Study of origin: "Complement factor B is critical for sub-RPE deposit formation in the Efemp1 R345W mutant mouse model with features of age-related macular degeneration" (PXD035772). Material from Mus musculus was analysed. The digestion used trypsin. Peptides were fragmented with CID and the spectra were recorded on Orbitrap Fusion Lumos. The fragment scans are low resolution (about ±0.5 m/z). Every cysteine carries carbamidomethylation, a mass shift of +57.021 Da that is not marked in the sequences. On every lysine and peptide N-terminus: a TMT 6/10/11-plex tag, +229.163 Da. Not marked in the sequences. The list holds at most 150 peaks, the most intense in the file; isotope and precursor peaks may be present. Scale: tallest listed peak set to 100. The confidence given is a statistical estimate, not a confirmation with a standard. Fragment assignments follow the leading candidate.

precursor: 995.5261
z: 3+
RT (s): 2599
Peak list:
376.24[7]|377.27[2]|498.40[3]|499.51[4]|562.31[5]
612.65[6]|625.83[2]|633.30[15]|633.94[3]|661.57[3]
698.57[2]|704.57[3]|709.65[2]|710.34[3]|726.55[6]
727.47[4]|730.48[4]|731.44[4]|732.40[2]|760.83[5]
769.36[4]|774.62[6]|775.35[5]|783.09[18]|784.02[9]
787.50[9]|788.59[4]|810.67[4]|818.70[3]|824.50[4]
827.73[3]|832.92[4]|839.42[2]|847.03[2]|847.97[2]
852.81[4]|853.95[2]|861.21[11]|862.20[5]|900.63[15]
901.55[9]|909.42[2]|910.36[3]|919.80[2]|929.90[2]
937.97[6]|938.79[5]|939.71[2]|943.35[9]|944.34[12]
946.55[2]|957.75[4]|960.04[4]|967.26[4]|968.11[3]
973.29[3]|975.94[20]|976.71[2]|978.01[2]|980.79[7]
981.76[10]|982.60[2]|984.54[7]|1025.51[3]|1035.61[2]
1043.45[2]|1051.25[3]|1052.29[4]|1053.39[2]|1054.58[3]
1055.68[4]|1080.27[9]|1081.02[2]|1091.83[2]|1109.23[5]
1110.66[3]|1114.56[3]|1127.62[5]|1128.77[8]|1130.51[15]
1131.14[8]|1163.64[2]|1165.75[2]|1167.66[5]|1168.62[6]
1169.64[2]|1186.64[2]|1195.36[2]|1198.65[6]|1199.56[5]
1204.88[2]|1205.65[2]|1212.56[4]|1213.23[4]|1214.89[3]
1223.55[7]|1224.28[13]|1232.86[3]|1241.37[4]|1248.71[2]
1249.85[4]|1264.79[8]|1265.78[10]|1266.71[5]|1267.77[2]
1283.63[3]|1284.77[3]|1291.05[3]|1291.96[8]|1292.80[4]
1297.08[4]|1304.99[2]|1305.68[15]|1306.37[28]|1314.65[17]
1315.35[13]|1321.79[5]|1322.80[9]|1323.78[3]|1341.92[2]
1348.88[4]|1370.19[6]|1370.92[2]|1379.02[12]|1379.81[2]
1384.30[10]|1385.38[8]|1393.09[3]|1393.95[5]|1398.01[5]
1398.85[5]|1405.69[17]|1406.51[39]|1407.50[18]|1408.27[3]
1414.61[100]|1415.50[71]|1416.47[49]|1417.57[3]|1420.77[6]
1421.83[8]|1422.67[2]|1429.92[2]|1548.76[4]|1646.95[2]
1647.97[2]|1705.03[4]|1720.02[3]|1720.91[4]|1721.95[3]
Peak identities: 730.48 -> y5; 787.50 -> y6; 900.63 -> y7; 1264.79 -> y11; 1321.79 -> y12; 1720.02 -> y16; 1130.51 -> y22^2+; 726.55 -> b5; 981.76 -> b8; 1265.78 -> b11; 1379.02 -> b12; 783.09 -> b14^2+; 1720.91 -> b16; 861.21 -> b16^2+; 788.59 -> y6 isotope; 901.55 -> y7 isotope; 982.60 -> b8 isotope; 1266.71 -> b11 isotope; 1721.95 -> b16 isotope
Possible identities:
1. GPRGETGPAGRP[Oxidation]GEVGPP[Oxidation]GPP[Oxidation]GPAGEK (about even)